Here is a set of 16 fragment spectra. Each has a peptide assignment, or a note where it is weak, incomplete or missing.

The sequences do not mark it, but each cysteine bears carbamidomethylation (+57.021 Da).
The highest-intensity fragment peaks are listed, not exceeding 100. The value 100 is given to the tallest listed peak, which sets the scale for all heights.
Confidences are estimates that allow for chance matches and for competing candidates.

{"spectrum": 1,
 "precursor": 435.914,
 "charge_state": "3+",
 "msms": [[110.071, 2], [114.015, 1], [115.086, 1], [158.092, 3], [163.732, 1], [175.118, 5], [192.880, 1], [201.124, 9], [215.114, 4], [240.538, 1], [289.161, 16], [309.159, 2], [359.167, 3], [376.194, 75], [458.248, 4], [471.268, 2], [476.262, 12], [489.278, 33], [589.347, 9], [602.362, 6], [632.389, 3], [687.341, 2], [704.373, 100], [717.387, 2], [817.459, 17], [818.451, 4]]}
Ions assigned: 158.092 is y_1-NH3, 175.118 is y_1, 201.124 is internal LS, 215.114 is y_2-NH3, 289.161 is y_3, 359.167 is y_4-NH3, 376.194 is y_4, 458.248 is b_4-H2O, 471.268 is y_5-H2O, 476.262 is b_4, 489.278 is y_5, 589.347 is b_5, 602.362 is y_6, 687.341 is b_6-NH3, 704.373 is b_6, 717.387 is y_7, 817.459 is b_7
Best candidate: RFATLDILSGGR (prob. 99%)
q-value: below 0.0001

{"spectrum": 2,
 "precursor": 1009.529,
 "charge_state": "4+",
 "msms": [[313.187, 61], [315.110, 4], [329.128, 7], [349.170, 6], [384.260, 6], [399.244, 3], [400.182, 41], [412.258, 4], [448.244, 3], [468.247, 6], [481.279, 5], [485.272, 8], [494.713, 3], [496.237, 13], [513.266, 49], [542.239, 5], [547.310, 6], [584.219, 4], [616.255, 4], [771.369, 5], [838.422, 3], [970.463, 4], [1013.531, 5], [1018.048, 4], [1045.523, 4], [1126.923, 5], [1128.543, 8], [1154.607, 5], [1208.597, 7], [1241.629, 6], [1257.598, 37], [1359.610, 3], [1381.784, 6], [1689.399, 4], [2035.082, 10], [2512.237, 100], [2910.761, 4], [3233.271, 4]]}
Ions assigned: 313.187 is b_3, 349.170 is y_3, 384.260 is a_4, 412.258 is b_4, 448.244 is y_4, 481.279 is b_5-H2O, 547.310 is y_5, 1013.531 is y_9, 1018.048 is y_18++, 1128.543 is y_10, 1208.597 is y_33+++, 1241.629 is y_11, 2035.082 is y_18
Best candidate: AQLVSCPGCMAVTSLLALKPLIENNLIDTEHVVVDSK (prob. 90%)
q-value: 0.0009

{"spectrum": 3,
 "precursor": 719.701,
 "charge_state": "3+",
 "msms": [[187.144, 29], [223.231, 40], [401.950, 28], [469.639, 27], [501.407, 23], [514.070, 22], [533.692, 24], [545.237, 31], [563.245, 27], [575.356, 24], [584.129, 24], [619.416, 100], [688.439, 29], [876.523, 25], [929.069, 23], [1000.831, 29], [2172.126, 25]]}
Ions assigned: 563.245 is b_6-H2O, 575.356 is y_5, 688.439 is y_6, 876.523 is y_8
Best candidate: GTGTYTPEFNVNSTIMVVVK (prob. 60%)

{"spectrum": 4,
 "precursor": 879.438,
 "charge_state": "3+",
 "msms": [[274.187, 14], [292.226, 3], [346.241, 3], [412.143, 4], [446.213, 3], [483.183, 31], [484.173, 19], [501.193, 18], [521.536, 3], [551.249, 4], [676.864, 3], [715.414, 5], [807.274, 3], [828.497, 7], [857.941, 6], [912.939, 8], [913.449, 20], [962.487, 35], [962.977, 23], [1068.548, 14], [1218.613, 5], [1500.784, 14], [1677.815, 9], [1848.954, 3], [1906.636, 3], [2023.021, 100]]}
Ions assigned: 274.187 is y_2, 412.143 is b_4-H2O, 483.183 is b_5-H2O, 484.173 is b_5-NH3, 501.193 is b_5, 715.414 is y_6, 828.497 is y_7, 912.939 is y_16++, 962.487 is y_17++, 1068.548 is y_19++, 1218.613 is y_22++, 1677.815 is y_15, 2023.021 is y_18
Best candidate: EADNAIVVFGEGGDRYDIPKSEVR (prob. 90%)
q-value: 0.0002

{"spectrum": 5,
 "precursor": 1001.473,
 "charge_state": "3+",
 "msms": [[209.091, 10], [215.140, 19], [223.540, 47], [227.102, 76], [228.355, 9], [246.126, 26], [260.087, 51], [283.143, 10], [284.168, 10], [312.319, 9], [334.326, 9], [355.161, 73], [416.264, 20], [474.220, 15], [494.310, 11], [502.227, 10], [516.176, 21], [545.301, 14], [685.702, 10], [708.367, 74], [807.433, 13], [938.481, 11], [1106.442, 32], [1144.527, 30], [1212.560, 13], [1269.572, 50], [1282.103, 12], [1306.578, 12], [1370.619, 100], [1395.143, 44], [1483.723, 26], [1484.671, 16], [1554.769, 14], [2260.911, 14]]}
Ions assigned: 215.140 is b_2, 355.161 is internal PEQ, 416.264 is y_3, 545.301 is y_4, 708.367 is y_5, 807.433 is y_6, 938.481 is y_7, 1212.560 is y_9, 1269.572 is y_10, 1370.619 is y_11, 1483.723 is y_12, 1554.769 is y_13
Best candidate: LTPEQFSECLDKAITGCNMVYEIQR (prob. 90%)
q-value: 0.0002

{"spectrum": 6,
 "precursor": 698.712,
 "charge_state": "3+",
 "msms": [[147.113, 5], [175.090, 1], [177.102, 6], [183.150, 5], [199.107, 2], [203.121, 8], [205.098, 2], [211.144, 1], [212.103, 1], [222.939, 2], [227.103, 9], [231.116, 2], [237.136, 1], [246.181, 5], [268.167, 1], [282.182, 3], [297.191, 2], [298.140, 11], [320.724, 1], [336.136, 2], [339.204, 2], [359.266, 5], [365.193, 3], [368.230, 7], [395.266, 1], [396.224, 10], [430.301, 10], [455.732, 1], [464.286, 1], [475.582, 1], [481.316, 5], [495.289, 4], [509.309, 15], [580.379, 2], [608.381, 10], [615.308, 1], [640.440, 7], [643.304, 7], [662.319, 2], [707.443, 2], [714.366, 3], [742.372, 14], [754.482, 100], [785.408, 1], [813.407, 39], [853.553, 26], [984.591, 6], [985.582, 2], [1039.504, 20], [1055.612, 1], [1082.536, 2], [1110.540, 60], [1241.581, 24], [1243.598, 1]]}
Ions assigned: 147.113 is y_1, 177.102 is a_2, 183.150 is internal PI-CO, 199.107 is internal PE-CO, 203.121 is internal MV-CO, 205.098 is b_2, 211.144 is internal PI, 212.103 is internal GGP, 227.103 is internal PE, 231.116 is internal MV, 237.136 is internal HV, 246.181 is y_2, 268.167 is internal VAP, 282.182 is internal PIA, 298.140 is internal APE, 320.724 is y_6++, 336.136 is b_3, 339.204 is internal GPIA, 359.266 is y_3, 365.193 is internal GHVA, 395.266 is internal PIAL, 430.301 is y_4, 455.732 is b_9++, 615.308 is a_6, 640.440 is y_6, 643.304 is b_6, 742.372 is b_7, 754.482 is y_8, 785.408 is a_8, 813.407 is b_8, 853.553 is y_9, 984.591 is y_10, 1039.504 is b_10, 1110.540 is b_11, 1241.581 is b_12
Best candidate: GFMIGHVAPEAMVGGPIALVK (prob. 99%)
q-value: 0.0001

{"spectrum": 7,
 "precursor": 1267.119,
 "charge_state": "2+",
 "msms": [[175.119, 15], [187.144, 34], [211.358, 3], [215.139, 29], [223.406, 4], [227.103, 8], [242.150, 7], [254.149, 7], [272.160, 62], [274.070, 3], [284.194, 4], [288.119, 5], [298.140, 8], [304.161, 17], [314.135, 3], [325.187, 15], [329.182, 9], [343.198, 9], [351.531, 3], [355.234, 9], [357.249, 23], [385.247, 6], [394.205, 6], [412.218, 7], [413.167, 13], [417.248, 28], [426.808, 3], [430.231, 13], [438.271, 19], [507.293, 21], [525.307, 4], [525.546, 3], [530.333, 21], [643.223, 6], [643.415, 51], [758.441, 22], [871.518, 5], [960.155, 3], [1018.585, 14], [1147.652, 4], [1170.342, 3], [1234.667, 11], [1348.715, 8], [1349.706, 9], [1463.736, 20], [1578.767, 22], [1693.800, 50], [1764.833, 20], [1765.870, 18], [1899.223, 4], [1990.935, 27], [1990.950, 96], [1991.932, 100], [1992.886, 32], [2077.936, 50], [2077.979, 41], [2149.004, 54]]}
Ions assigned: 175.119 is y_1, 187.144 is a_2, 215.139 is b_2, 227.103 is internal PE, 242.150 is internal GIA, 254.149 is b_3-H2O, 272.160 is b_3, 298.140 is internal PEA, 304.161 is y_2, 314.135 is internal SPE, 329.182 is internal GIAS, 355.234 is internal IGIA, 357.249 is a_4, 385.247 is b_4, 413.167 is internal PEAD, 417.248 is y_3, 438.271 is b_5-H2O, 525.307 is b_6-H2O, 530.333 is y_4, 643.223 is internal PEADDD, 643.415 is y_5, 758.441 is y_6, 871.518 is y_7, 1018.585 is y_8, 1147.652 is y_9, 1234.667 is y_10, 1348.715 is y_11, 1463.736 is y_12, 1578.767 is y_13, 1693.800 is y_14, 1764.833 is y_15, 1990.935 is y_17, 2077.936 is y_18, 2149.004 is y_19
Best candidate: TIGIASPEADDDNSEFLDLLLER (prob. 99%)
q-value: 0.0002

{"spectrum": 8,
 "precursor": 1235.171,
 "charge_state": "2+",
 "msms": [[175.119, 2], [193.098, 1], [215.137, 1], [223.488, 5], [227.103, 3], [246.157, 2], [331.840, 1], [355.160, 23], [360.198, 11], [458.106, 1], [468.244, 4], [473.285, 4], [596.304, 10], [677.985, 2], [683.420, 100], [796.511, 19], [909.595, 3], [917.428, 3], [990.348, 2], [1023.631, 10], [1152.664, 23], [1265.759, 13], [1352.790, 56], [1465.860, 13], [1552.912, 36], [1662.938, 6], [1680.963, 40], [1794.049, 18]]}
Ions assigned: 175.119 is y_1, 193.098 is a_2, 227.103 is internal PE, 246.157 is y_2, 355.160 is internal PEQ, 360.198 is y_3, 468.244 is internal PEQL, 473.285 is y_4, 596.304 is internal PEQLQ, 683.420 is y_6, 796.511 is y_7, 909.595 is y_8, 917.428 is b_8, 1023.631 is y_9, 1152.664 is y_10, 1265.759 is y_11, 1352.790 is y_12, 1465.860 is y_13, 1552.912 is y_14, 1662.938 is y_15-H2O, 1680.963 is y_15, 1794.049 is y_16
Best candidate: GYTPEQLQSLSIENLLPLLNAR (prob. 99%)
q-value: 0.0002

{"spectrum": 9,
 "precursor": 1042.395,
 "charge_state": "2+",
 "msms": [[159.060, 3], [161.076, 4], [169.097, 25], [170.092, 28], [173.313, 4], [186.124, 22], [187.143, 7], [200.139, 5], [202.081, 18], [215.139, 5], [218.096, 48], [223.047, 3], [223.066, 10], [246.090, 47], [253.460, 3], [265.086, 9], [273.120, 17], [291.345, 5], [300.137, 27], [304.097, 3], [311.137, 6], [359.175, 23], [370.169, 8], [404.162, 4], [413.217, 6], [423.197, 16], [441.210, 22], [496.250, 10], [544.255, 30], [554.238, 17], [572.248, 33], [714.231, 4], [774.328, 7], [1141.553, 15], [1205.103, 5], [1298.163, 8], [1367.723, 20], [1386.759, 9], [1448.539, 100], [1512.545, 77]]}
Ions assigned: 202.081 is b_3, 246.090 is internal GGM, 265.086 is y_2, 273.120 is b_4, 300.137 is internal PAM, 304.097 is internal GMD, 370.169 is b_5, 413.217 is a_6, 423.197 is b_6-H2O, 441.210 is b_6, 544.255 is a_7, 554.238 is b_7-H2O, 572.248 is b_7, 714.231 is y_7, 1448.539 is y_17-CH4SO, 1512.545 is y_17
Best candidate: SGGAPAMPPGGGMGGGMGGM[Oxidation]GMDM (prob. 40%) or SGGAPAMPPGGGMGGGMGGMGM[Oxidation]DM (prob. 35%) or SGGAPAMPPGGGM[Oxidation]GGGMGGMGMDM (prob. 5%) or SGGAPAMPPGGGMGGGM[Oxidation]GGMGMDM (prob. 5%)
These differ only in where the modification sits.

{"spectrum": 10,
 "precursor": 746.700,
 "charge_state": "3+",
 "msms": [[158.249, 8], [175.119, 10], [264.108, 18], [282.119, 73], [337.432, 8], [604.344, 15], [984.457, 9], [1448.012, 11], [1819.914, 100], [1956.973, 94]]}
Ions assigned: 175.119 is y_1, 264.108 is b_3-H2O, 282.119 is b_3, 604.344 is y_6, 1819.914 is y_16, 1956.973 is y_17
Best candidate: SGHHCAQVLMERLDVAATSR (prob. 60%)

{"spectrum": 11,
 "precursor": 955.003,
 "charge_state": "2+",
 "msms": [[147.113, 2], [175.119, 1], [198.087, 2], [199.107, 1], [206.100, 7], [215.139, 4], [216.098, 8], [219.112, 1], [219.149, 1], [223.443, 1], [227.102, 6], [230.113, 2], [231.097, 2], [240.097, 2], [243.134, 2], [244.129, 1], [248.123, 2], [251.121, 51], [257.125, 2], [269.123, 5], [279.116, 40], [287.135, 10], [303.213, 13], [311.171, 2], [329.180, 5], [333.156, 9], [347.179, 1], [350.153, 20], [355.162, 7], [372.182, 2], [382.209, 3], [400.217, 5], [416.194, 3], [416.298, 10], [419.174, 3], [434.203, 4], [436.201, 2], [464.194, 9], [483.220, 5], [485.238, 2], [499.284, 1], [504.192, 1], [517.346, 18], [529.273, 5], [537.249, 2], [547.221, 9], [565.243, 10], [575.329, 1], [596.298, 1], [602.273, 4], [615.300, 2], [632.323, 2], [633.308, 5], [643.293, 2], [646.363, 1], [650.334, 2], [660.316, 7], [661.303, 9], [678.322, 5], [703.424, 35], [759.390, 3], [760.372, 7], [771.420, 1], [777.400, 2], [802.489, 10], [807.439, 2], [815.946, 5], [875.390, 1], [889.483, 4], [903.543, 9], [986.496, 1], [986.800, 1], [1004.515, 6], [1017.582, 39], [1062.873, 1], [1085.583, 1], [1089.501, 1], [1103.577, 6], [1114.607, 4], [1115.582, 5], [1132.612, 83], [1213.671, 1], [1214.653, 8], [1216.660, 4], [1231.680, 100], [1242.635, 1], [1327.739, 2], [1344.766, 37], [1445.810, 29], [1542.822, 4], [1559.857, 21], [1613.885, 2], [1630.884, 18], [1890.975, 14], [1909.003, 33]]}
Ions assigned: 147.113 is y_1, 198.087 is internal NT-H2O, 215.139 is internal TL, 216.098 is internal NT, 219.112 is internal FA, 251.121 is a_2, 269.123 is internal ANT-H2O, 279.116 is b_2, 287.135 is internal ANT, 303.213 is y_2, 311.171 is internal NTL-H2O, 329.180 is internal NTL, 333.156 is internal FAN, 350.153 is b_3, 400.217 is internal ANTL, 416.298 is y_3, 434.203 is internal FANT, 436.201 is a_4, 464.194 is b_4, 517.346 is y_4, 537.249 is a_5, 565.243 is b_5, 650.334 is a_6, 660.316 is b_6-H2O, 661.303 is b_6-NH3, 678.322 is b_6, 703.424 is y_5, 759.390 is b_7-H2O, 760.372 is b_7-NH3, 771.420 is y_13-H2O++, 777.400 is b_7, 802.489 is y_6, 807.439 is y_14-NH3++, 815.946 is y_14++, 875.390 is b_8-NH3, 889.483 is y_15++, 903.543 is y_7, 1017.582 is y_8, 1089.501 is b_10-H2O, 1114.607 is y_9-H2O, 1115.582 is y_9-NH3, 1132.612 is y_9, 1213.671 is y_10-H2O, 1214.653 is y_10-NH3, 1231.680 is y_10, 1327.739 is y_11-NH3, 1344.766 is y_11, 1445.810 is y_12, 1542.822 is y_13-NH3, 1559.857 is y_13, 1630.884 is y_14, 1909.003 is parent
Best candidate: MFANTLVDNTVWTLRK (prob. 99%)
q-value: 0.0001

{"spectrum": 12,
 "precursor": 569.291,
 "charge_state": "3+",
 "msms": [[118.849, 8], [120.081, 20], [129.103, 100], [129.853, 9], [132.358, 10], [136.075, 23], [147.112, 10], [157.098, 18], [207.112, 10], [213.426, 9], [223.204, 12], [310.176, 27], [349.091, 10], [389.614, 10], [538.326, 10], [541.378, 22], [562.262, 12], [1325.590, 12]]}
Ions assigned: 129.103 is a_2, 136.075 is imm Y, 147.112 is y_1, 157.098 is b_2, 310.176 is y_2, 562.262 is y_4
Best candidate: VGNSVLESMVKHDYK (prob. 90%)
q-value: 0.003

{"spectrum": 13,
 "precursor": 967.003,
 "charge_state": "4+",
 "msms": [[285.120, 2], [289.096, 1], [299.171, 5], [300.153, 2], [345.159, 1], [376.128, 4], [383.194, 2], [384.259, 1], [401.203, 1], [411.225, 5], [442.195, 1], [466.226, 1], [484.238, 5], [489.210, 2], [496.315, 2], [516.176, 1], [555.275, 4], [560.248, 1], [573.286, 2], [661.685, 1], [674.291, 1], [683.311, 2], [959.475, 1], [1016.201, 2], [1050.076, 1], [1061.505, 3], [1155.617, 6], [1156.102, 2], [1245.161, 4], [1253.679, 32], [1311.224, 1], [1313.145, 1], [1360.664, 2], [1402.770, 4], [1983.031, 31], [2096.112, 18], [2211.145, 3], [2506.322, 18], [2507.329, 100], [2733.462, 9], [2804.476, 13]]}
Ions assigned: 289.096 is internal GCA, 299.171 is internal IAN, 300.153 is b_3, 345.159 is internal CAI, 376.128 is internal ASGC, 383.194 is b_4-H2O, 401.203 is b_4, 411.225 is internal PVVD, 484.238 is b_5-H2O, 555.275 is b_6-H2O, 573.286 is b_6, 661.685 is y_18+++, 1061.505 is b_11, 1155.617 is y_21++, 1245.161 is y_23-NH3++, 1253.679 is y_23++, 1402.770 is y_26++, 1983.031 is y_18, 2096.112 is y_19, 2211.145 is y_20, 2506.322 is y_23, 2733.462 is y_25, 2804.476 is y_26
Best candidate: ADITTASGCAIANIPVVDLPEEMAKEPLSSLVRPGSR (prob. 90%)
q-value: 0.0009

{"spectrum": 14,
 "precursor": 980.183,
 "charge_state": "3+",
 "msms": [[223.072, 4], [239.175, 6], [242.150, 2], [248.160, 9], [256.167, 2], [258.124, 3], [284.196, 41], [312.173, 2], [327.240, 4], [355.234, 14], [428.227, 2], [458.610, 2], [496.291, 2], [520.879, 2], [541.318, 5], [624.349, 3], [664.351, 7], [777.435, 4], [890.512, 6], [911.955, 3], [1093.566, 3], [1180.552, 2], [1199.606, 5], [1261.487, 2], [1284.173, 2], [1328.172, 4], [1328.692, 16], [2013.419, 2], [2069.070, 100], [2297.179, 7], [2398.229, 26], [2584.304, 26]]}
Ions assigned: 248.160 is y_2, 256.167 is internal AIA, 258.124 is internal AW, 284.196 is b_3, 327.240 is a_4, 355.234 is b_4, 541.318 is b_5, 624.349 is b_6-H2O, 664.351 is y_6, 777.435 is y_7, 890.512 is y_8, 1199.606 is y_21++, 1328.172 is y_23++, 2069.070 is y_18, 2297.179 is y_20, 2398.229 is y_21, 2584.304 is y_22
Best candidate: VAIAWTLDPHEMRGDKIDLLSSLETK (prob. 90%)
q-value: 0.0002

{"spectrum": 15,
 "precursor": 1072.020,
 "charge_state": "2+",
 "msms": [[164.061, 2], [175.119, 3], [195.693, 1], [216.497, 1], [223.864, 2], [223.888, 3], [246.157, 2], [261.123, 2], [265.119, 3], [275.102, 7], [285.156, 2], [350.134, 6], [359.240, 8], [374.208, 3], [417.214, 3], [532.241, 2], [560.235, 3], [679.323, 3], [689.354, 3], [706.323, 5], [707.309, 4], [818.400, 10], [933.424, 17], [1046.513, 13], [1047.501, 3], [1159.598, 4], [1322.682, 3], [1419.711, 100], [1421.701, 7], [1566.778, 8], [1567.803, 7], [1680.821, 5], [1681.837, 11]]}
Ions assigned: 175.119 is y_1, 246.157 is y_2, 261.123 is internal PY, 265.119 is a_2, 275.102 is b_2-H2O, 285.156 is internal GLN, 350.134 is b_3, 359.240 is y_3, 374.208 is internal PYL, 560.235 is b_5-NH3, 689.354 is y_6, 706.323 is b_6-H2O, 707.309 is b_6-NH3, 818.400 is y_7, 933.424 is y_8, 1046.513 is y_9, 1159.598 is y_10, 1419.711 is y_12, 1566.778 is y_13, 1680.821 is y_14
Best candidate: EYGLNFPYLIDESQDIAR (prob. 99%)
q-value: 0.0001

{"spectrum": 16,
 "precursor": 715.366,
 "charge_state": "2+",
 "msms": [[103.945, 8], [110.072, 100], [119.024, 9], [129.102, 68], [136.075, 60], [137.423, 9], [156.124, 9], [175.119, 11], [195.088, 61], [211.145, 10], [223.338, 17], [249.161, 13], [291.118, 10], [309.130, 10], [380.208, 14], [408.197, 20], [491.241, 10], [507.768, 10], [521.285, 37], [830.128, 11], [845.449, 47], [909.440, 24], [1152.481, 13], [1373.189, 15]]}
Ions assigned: 110.072 is imm H, 136.075 is imm Y, 175.119 is y_1, 195.088 is b_2, 211.145 is internal LP, 291.118 is b_3-H2O, 309.130 is b_3, 408.197 is b_4, 521.285 is b_5, 845.449 is y_7-CH4SO, 909.440 is y_7
Best candidate: HGNVLPDVYLM[Oxidation]R (prob. 90%)
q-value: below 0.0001

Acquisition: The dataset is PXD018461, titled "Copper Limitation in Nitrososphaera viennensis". Biological source: Nitrososphaera viennensis EN76. Proteins were digested with trypsin. Note that the instrument was Q Exactive Plus. Multiply charged fragments may be listed at their singly charged m/z, since the data were charge-deconvoluted.